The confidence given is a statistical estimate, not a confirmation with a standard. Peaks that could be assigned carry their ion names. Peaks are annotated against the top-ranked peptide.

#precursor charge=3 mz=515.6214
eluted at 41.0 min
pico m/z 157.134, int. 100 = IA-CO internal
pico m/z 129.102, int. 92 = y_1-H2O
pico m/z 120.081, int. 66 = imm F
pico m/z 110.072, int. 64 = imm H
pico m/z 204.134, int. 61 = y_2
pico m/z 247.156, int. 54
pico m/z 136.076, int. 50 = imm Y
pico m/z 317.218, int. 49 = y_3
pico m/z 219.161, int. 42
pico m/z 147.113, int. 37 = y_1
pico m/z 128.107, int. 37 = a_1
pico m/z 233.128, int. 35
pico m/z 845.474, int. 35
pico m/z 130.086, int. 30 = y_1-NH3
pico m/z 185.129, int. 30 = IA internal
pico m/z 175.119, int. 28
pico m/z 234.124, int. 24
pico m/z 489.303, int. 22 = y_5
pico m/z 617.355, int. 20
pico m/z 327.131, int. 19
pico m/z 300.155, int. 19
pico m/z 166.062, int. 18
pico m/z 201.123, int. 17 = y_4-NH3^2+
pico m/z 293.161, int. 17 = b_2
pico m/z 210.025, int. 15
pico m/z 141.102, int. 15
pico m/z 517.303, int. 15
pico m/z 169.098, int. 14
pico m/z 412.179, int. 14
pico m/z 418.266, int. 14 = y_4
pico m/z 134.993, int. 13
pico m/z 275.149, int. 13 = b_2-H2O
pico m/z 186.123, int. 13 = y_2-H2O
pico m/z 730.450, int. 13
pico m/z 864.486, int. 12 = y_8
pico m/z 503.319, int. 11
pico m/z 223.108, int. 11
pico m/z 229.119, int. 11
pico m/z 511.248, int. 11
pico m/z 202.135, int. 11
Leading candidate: (+42.01)-LHPYKDFIATLGK (99%)
Modifications: acetylation on the N-terminus; Mass error: +1.6 ppm; Cleavages seen: 7 of 12; From protein: Prostatic acid phosphatase (ACP3, P15309); Protein positions: 181-193; Taxon: Homo sapiens; Order not shown by the fragments: L1-H2, P3-K5, D6-I8

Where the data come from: This sample is of Homo sapiens origin. Recorded for this sample: material: ejaculated spermatozoa. Proteins were subjected to digestion with trypsin. These are HCD spectra.